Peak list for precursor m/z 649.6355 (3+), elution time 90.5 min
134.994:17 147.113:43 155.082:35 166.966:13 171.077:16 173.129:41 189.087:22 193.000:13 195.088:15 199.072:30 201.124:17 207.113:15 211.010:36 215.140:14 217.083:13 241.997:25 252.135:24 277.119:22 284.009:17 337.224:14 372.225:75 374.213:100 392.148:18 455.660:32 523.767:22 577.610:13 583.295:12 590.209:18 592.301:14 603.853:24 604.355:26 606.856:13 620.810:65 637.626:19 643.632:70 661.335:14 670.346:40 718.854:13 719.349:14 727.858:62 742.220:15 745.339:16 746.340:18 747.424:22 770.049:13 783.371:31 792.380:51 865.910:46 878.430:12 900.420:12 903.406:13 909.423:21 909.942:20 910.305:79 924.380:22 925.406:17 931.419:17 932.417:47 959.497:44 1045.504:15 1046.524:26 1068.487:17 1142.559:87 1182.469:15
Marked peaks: y6++ (374.213) | prec-H2O+++ (643.632) | y11++ (620.810) | y13++ (727.858) | y14++ (792.380) | y15++ (865.910) | y8 (959.497) | y1 (147.113) | y12++ (670.346) | y14-H2O++ (783.371) | b2-H2O (199.072) | y9 (1046.524) | y4-NH3++ (252.135) | a2 (189.087) | internal FE (277.119) | y6 (747.424) | y9++ (523.767) | y16++ (909.423) | b5-H2O (590.209) | internal FED (392.148) | b11-H2O (1182.469) | internal GH (195.088) | y10++ (592.301) | y12-H2O++ (661.335) | y13-NH3++ (719.349) | y13-H2O++ (718.854) | y15+++ (577.610) | b2 (217.083) | y16-H2O++ (900.420) | y10-H2O++ (583.295)
Candidate: ESFEDVGHSPDAREMLK, probability 99%
Molecular formula: C82H127N23O30S
Explained intensity: 51%
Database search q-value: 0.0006
Source protein: Cytochrome b5 type B (Cyb5b, Q9CQX2)
Organism: Mus musculus
Precursor neutral mass: 1945.885 Da
Cleavage: one end was not made by the enzyme

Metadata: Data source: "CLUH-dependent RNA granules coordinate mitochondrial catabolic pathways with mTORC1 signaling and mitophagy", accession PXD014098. The material is from Mus musculus. Sample conditions: material: primary hepatocytes; genotype: liver-specific Cluh knockout. The proteins were cleaved with trypsin. Instrument: Q Exactive (fragmentation by HCD).